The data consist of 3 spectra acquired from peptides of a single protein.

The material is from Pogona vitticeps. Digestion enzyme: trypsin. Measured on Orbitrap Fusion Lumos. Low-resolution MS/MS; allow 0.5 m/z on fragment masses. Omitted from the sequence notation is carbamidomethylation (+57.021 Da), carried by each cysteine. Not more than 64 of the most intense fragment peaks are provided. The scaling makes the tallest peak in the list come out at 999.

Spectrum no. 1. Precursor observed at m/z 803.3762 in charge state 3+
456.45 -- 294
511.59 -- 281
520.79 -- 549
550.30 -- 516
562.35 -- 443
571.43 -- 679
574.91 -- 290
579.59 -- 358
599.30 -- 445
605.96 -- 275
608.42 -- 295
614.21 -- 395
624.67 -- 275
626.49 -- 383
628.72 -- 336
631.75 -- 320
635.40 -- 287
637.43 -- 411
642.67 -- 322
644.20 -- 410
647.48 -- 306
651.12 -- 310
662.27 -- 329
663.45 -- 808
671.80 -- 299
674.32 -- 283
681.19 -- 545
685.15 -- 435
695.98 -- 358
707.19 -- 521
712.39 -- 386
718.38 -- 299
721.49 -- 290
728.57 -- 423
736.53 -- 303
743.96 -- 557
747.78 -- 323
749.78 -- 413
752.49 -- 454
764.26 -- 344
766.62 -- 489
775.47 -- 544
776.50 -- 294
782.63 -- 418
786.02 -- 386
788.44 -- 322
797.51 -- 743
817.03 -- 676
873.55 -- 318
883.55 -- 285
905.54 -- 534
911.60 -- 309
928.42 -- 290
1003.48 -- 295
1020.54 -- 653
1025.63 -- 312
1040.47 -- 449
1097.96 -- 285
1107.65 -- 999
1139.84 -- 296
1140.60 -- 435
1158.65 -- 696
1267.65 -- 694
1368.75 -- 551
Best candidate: VNSRSHTEETCSDELIDFLR
Assignment confidence: confident, 99%
Explained peaks:
456.45 -- 294 [b(8)^2+]
511.59 -- 281 [?]
520.79 -- 549 [b(9)^2+]
550.30 -- 516 [y(4)]
562.35 -- 443 [?]
571.43 -- 679 [b(10)^2+]
574.91 -- 290 [?]
579.59 -- 358 [?]
599.30 -- 445 [?]
605.96 -- 275 [?]
608.42 -- 295 [?]
614.21 -- 395 [?]
624.67 -- 275 [?]
626.49 -- 383 [?]
628.72 -- 336 [?]
631.75 -- 320 [?]
635.40 -- 287 [?]
637.43 -- 411 [?]
642.67 -- 322 [?]
644.20 -- 410 [?]
647.48 -- 306 [?]
651.12 -- 310 [?]
662.27 -- 329 [?]
663.45 -- 808 [y(5)]
671.80 -- 299 [?]
674.32 -- 283 [?]
681.19 -- 545 [?]
685.15 -- 435 [y(11)^2+]
695.98 -- 358 [?]
707.19 -- 521 [?]
712.39 -- 386 [?]
718.38 -- 299 [?]
721.49 -- 290 [?]
728.57 -- 423 [?]
736.53 -- 303 [?]
743.96 -- 557 [?]
747.78 -- 323 [?]
749.78 -- 413 [y(12)^2+]
752.49 -- 454 [b(13)^2+]
764.26 -- 344 [?]
766.62 -- 489 [?]
775.47 -- 544 [?]
776.50 -- 294 [y(6)]
782.63 -- 418 [?]
786.02 -- 386 [?]
788.44 -- 322 [?]
797.51 -- 743 [precursor-18^3+]
817.03 -- 676 [b(14)^2+]
873.55 -- 318 [b(15)^2+]
883.55 -- 285 [a(8)]
905.54 -- 534 [y(7)]
911.60 -- 309 [?]
928.42 -- 290 [?]
1003.48 -- 295 [y(8)-17]
1020.54 -- 653 [y(8)]
1025.63 -- 312 [?]
1040.47 -- 449 [b(9)]
1097.96 -- 285 [y(18)^2+]
1107.65 -- 999 [y(9)]
1139.84 -- 296 [?]
1140.60 -- 435 [?]
1158.65 -- 696 [?]
1267.65 -- 694 [y(10)]
1368.75 -- 551 [y(11)]

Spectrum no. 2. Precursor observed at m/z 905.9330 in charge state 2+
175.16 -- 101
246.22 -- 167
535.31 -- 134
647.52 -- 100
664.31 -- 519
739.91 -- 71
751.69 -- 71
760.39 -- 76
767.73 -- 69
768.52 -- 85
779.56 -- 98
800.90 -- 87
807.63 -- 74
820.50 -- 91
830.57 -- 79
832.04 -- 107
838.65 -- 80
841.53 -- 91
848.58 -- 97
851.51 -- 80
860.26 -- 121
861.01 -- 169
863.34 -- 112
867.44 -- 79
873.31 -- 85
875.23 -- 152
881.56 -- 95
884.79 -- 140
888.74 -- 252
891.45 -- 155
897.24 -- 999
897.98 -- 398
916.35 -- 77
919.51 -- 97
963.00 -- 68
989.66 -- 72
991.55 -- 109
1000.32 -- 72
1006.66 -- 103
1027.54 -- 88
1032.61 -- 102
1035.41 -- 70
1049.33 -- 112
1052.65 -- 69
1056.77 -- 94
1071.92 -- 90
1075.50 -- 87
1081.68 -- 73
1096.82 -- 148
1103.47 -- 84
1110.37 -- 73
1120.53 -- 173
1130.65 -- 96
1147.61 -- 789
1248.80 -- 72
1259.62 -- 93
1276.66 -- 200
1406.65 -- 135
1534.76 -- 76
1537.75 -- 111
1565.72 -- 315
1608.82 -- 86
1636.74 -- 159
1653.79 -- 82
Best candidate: CVKFREVLDECEAR
Assignment confidence: confident, 99%
Explained peaks:
175.16 -- 101 [y(1)]
246.22 -- 167 [y(2)]
535.31 -- 134 [y(4) or b(4)]
647.52 -- 100 [?]
664.31 -- 519 [y(5)]
739.91 -- 71 [?]
751.69 -- 71 [?]
760.39 -- 76 [?]
767.73 -- 69 [?]
768.52 -- 85 [?]
779.56 -- 98 [?]
800.90 -- 87 [?]
807.63 -- 74 [?]
820.50 -- 91 [b(6)]
830.57 -- 79 [?]
832.04 -- 107 [?]
838.65 -- 80 [?]
841.53 -- 91 [?]
848.58 -- 97 [?]
851.51 -- 80 [?]
860.26 -- 121 [?]
861.01 -- 169 [?]
863.34 -- 112 [?]
867.44 -- 79 [?]
873.31 -- 85 [?]
875.23 -- 152 [?]
881.56 -- 95 [?]
884.79 -- 140 [?]
888.74 -- 252 [?]
891.45 -- 155 [?]
897.24 -- 999 [precursor-18^2+]
897.98 -- 398 [?]
916.35 -- 77 [?]
919.51 -- 97 [b(7)]
963.00 -- 68 [?]
989.66 -- 72 [?]
991.55 -- 109 [y(8)]
1000.32 -- 72 [?]
1006.66 -- 103 [?]
1027.54 -- 88 [?]
1032.61 -- 102 [b(8)]
1035.41 -- 70 [?]
1049.33 -- 112 [?]
1052.65 -- 69 [?]
1056.77 -- 94 [?]
1071.92 -- 90 [?]
1075.50 -- 87 [?]
1081.68 -- 73 [?]
1096.82 -- 148 [?]
1103.47 -- 84 [y(9)-17]
1110.37 -- 73 [?]
1120.53 -- 173 [y(9)]
1130.65 -- 96 [b(9)-17]
1147.61 -- 789 [b(9)]
1248.80 -- 72 [a(10)]
1259.62 -- 93 [b(10)-17 or y(10)-17]
1276.66 -- 200 [y(10) or b(10)]
1406.65 -- 135 [y(11)-17]
1534.76 -- 76 [y(12)-17]
1537.75 -- 111 [a(12)]
1565.72 -- 315 [b(12)]
1608.82 -- 86 [a(13)]
1636.74 -- 159 [b(13)]
1653.79 -- 82 [?]

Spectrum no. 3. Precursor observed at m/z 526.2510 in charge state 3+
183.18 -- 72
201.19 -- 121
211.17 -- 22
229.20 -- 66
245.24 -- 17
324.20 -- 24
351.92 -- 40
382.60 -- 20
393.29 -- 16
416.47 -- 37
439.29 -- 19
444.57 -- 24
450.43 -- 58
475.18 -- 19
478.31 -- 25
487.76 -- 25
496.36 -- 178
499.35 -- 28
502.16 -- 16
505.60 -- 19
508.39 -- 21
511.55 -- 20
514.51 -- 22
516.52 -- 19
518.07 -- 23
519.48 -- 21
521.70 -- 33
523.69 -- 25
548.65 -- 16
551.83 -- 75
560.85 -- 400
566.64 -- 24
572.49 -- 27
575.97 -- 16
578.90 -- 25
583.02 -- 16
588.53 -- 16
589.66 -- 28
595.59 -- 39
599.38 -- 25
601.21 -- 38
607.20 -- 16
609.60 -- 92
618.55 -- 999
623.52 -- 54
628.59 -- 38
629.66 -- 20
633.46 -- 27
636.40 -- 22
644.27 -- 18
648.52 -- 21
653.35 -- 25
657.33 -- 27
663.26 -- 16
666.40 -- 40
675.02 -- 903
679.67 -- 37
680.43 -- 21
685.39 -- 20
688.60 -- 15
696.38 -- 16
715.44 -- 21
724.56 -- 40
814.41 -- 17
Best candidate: EVLDECEARVNSR
Assignment confidence: confident, 99%
Explained peaks:
183.18 -- 72 [?]
201.19 -- 121 [a(2)]
211.17 -- 22 [?]
229.20 -- 66 [?]
245.24 -- 17 [?]
324.20 -- 24 [b(3)-18]
351.92 -- 40 [y(6)^2+]
382.60 -- 20 [?]
393.29 -- 16 [?]
416.47 -- 37 [y(7)^2+]
439.29 -- 19 [?]
444.57 -- 24 [?]
450.43 -- 58 [?]
475.18 -- 19 [?]
478.31 -- 25 [?]
487.76 -- 25 [?]
496.36 -- 178 [y(8)^2+]
499.35 -- 28 [?]
502.16 -- 16 [?]
505.60 -- 19 [?]
508.39 -- 21 [?]
511.55 -- 20 [?]
514.51 -- 22 [?]
516.52 -- 19 [?]
518.07 -- 23 [?]
519.48 -- 21 [?]
521.70 -- 33 [?]
523.69 -- 25 [?]
548.65 -- 16 [?]
551.83 -- 75 [?]
560.85 -- 400 [y(9)^2+]
566.64 -- 24 [?]
572.49 -- 27 [?]
575.97 -- 16 [?]
578.90 -- 25 [?]
583.02 -- 16 [?]
588.53 -- 16 [?]
589.66 -- 28 [?]
595.59 -- 39 [?]
599.38 -- 25 [?]
601.21 -- 38 [?]
607.20 -- 16 [?]
609.60 -- 92 [y(10)-18^2+ or y(10)-17^2+]
618.55 -- 999 [y(10)^2+]
623.52 -- 54 [?]
628.59 -- 38 [?]
629.66 -- 20 [?]
633.46 -- 27 [?]
636.40 -- 22 [?]
644.27 -- 18 [?]
648.52 -- 21 [?]
653.35 -- 25 [?]
657.33 -- 27 [?]
663.26 -- 16 [?]
666.40 -- 40 [?]
675.02 -- 903 [y(11)^2+]
679.67 -- 37 [?]
680.43 -- 21 [?]
685.39 -- 20 [?]
688.60 -- 15 [?]
696.38 -- 16 [?]
715.44 -- 21 [?]
724.56 -- 40 [y(12)^2+]
814.41 -- 17 [?]

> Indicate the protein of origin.
Cytochrome b-c1 complex subunit 6 (UQCRH, A0ABM5G7Q4).

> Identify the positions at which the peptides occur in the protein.
CVKFREVLDECEAR (40-53), EVLDECEARVNSR (45-57), VNSRSHTEETCSDELIDFLR (54-73).

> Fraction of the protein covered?
covered=34; length=88 residues; coverage=39%